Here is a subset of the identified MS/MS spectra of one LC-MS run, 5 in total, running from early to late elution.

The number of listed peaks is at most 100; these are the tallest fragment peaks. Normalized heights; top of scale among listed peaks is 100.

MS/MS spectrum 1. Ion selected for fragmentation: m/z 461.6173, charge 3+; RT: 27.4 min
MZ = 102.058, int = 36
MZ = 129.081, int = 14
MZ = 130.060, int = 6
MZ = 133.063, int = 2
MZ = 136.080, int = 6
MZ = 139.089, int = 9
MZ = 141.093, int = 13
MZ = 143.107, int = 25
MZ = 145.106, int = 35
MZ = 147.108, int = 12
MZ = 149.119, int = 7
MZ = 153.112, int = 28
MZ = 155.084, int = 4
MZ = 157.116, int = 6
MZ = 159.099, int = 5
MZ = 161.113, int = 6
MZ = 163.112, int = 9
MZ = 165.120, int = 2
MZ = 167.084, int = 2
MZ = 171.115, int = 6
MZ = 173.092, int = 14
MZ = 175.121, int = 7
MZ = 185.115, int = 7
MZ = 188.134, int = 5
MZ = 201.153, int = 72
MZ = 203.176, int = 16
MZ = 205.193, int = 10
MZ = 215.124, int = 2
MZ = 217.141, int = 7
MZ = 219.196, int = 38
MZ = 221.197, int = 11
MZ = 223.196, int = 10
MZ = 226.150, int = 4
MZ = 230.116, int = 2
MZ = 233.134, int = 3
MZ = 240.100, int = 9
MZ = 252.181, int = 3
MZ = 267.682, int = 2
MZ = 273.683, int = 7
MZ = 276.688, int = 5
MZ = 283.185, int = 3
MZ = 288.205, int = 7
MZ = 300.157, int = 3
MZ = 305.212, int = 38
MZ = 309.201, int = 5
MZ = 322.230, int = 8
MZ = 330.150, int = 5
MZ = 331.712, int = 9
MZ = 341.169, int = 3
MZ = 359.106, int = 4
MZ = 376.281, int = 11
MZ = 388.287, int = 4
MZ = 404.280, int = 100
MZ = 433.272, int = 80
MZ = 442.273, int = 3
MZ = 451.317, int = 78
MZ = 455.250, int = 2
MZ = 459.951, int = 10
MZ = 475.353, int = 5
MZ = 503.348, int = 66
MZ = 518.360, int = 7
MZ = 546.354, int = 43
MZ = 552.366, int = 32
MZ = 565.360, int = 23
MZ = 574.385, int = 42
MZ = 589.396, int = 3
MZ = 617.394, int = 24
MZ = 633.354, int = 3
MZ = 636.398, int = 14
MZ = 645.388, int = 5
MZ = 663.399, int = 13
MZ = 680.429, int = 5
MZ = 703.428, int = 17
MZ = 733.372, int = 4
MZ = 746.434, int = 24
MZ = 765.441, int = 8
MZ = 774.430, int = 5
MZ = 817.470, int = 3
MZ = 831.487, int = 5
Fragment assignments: 451.32 [y1 +K[+304.2054]]; 565.36 [y2 +N]; 283.19 [y2(2+)]; 636.40 [y3 +A]; 765.44 [y4 +E]; 433.27 [b1 +[+304.2054]-Q]; 546.35 [b2 +L]; 617.39 [b3 +A]; 746.43 [b4 +E]; 817.47 [b5 +A]; 518.36 [a2]; 589.40 [a3]; 305.21 [tag ion]
Possible sequences:
#1 [+304.2054]-QLAEANK[+304.2054] at M+1, near certain
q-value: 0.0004

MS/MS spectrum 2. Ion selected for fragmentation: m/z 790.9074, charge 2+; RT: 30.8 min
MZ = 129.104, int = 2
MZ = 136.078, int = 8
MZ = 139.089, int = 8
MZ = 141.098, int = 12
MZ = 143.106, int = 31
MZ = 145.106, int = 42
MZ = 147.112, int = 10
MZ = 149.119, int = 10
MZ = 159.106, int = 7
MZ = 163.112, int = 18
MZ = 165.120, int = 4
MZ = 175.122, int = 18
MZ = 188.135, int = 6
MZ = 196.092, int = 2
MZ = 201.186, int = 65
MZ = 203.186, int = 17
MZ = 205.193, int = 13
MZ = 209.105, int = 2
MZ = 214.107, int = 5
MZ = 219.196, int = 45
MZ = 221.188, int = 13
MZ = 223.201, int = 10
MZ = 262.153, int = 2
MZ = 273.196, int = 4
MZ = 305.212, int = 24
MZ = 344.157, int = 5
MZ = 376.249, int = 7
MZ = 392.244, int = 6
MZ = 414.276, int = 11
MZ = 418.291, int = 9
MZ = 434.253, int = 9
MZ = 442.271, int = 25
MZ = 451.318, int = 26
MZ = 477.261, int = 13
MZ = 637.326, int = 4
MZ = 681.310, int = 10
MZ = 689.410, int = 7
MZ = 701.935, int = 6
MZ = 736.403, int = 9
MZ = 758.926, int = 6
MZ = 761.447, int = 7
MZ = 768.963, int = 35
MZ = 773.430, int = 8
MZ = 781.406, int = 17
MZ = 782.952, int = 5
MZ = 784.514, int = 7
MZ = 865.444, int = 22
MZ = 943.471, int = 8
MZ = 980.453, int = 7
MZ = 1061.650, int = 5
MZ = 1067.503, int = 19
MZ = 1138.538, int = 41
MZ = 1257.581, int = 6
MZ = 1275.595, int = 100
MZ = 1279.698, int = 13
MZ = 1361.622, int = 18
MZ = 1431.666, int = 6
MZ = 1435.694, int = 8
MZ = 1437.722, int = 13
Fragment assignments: 175.12 [y1 +R]; 637.33 [y5]; 736.40 [y6 +V]; 865.44 [y7 +E]; 980.45 [y8 +D]; 1067.50 [y9 +S]; 1138.54 [y10 +A]; 442.27 [b1 +[+304.2054]-H]; 943.47 [b6]; 344.16 [y3-17]; 414.28 [a1]; 781.41 [parent-18(2+)]; 136.08 [Imm-Y]; 305.21 [tag ion]
Possible sequences:
#1 [+304.2054]-HASDEVYLGER at M+1, near certain
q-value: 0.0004

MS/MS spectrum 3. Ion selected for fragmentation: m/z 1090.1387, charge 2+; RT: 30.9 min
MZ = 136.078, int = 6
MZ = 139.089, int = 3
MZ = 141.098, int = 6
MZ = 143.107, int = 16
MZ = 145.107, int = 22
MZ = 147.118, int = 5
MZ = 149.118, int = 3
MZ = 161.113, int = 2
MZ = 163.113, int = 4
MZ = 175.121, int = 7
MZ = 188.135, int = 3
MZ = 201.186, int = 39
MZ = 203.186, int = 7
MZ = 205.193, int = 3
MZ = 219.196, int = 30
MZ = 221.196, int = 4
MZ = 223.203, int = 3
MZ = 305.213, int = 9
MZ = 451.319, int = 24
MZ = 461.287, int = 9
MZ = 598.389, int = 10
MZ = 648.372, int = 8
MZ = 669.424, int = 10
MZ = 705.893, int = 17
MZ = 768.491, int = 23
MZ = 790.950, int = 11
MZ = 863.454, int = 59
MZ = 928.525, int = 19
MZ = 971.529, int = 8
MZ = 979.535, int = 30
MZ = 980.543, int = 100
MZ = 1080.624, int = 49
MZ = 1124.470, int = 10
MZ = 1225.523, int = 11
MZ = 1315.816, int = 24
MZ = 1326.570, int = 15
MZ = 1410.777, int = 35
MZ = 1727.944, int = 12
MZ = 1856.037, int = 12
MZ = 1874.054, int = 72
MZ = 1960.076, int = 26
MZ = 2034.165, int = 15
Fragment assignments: 451.32 [y1 +K[+304.2054]]; 598.39 [y2 +F]; 669.42 [y3 +A]; 768.49 [y4 +V]; 1315.82 [y6 +K[+304.2054]D]; 863.45 [b5]; 648.37 [b6(2+) +K[+304.2054]]; 1410.78 [b7 +D]; 705.89 [b7(2+)]; 790.95 [b9(2+) +VA]; 1727.94 [b10 +F]; 1080.62 [parent-18(2+)]; 305.21 [tag ion]
Possible sequences:
#1 [+304.2054]-RDTGEK[+304.2054]DVAFK[+304.2054] at M+1, near certain
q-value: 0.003

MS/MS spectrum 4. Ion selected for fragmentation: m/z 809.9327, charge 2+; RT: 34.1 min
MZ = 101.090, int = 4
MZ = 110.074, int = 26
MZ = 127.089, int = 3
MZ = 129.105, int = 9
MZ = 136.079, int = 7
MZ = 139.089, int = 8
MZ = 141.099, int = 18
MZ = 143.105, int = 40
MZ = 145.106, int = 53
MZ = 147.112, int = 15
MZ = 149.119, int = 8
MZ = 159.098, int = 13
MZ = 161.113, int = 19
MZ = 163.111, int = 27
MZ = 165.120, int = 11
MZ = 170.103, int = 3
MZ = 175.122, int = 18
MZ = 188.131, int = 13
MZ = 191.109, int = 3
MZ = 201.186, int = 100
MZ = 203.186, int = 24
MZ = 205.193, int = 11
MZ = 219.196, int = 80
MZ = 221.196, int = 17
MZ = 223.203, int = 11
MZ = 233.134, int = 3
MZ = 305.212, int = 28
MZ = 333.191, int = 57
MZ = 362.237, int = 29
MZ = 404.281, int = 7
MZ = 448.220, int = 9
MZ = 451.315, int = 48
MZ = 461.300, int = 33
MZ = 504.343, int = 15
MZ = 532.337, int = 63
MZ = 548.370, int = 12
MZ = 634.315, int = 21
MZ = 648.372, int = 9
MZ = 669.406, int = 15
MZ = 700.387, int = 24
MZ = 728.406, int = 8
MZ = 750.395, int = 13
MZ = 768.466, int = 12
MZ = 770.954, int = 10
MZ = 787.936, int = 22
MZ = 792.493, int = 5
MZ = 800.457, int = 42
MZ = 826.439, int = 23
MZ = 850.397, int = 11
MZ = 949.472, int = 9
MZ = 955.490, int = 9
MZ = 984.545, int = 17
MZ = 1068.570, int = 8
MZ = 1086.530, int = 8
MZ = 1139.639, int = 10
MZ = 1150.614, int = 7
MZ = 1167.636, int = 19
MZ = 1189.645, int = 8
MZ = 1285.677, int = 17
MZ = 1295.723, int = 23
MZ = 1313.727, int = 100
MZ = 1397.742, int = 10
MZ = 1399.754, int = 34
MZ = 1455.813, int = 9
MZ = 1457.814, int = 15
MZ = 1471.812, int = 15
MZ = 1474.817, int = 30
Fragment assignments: 175.12 [y1 +R]; 333.19 [y3 +AS]; 448.22 [y4 +N[+0.9840]]; 634.32 [y6 +VS]; 850.40 [y8 +TD]; 949.47 [y9 +V]; 1086.53 [y10 +H]; 362.24 [b1 +[+304.2054]-G]; 532.34 [b3 +GL]; 669.41 [b4 +H]; 768.47 [b5 +V]; 984.55 [b7 +TD]; 1285.68 [b10 +VSN[+0.9840]]; 504.34 [a3]; 110.07 [Imm-H]
Possible sequences:
#1 [+304.2054]-GGLHVTDVSN[+0.9840]ASR at M+1, very likely

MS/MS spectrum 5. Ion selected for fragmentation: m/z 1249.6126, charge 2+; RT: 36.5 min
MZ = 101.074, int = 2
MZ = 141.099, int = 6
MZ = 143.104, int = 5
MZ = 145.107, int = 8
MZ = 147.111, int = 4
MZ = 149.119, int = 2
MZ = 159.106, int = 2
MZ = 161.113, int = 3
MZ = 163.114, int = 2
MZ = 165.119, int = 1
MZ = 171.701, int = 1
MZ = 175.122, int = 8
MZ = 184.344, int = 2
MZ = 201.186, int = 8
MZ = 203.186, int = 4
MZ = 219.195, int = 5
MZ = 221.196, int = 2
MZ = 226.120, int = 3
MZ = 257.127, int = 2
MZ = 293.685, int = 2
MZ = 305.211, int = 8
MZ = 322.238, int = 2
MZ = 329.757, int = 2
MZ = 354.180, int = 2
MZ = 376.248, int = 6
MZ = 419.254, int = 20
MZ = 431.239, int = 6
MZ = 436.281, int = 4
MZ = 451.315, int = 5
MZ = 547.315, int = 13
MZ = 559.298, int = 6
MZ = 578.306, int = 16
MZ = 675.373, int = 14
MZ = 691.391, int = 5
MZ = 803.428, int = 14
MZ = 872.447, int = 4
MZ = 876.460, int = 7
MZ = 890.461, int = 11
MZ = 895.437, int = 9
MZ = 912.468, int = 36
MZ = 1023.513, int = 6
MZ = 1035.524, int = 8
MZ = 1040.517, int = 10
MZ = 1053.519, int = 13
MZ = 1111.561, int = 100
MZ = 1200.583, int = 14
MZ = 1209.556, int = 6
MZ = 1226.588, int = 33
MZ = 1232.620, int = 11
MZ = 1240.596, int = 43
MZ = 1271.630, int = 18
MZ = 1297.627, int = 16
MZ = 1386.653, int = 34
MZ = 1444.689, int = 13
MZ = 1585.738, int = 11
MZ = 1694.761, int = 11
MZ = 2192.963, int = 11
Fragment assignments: 175.12 [y1 +R]; 431.24 [y3 +QQ]; 559.30 [y4 +Q]; 912.47 [y7 +PQQ]; 1040.52 [y8 +Q]; 1111.56 [y9 +A]; 1226.59 [y10 +N[+0.9840]]; 1297.63 [y11 +A]; 1444.69 [y12 +F]; 1694.76 [y14 +SY]; 419.25 [b1 +[+304.2054]-N]; 547.32 [b2 +Q]; 675.37 [b3 +Q]; 803.43 [b4 +Q]; 890.46 [b5 +S]; 1053.52 [b6 +Y]; 1200.58 [b7 +F]; 1271.63 [b8 +A]; 1386.65 [b9 +N[+0.9840]]; 1585.74 [b11 +AQ]; 895.44 [y7-17]; 1023.51 [y8-17]; 1209.56 [y10-17]; 872.45 [b5-18]; 1035.52 [b6-18]; 1240.60 [parent-17(2+)]; 226.12 [int(QP)]; 305.21 [tag ion]
Possible sequences:
#1 [+304.2054]-NQQQSYFAN[+0.9840]AQPQQQQQR at M+1, very likely

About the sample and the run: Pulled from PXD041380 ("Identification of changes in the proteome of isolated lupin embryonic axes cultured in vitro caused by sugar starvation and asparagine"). The study covers Lupinus albus and Lupinus mutabilis. Sample details: material: embryonic axes; time: 96 h in vitro culture; medium: Heller medium. The enzyme used for digestion was trypsin. Instrument of acquisition: Q Exactive.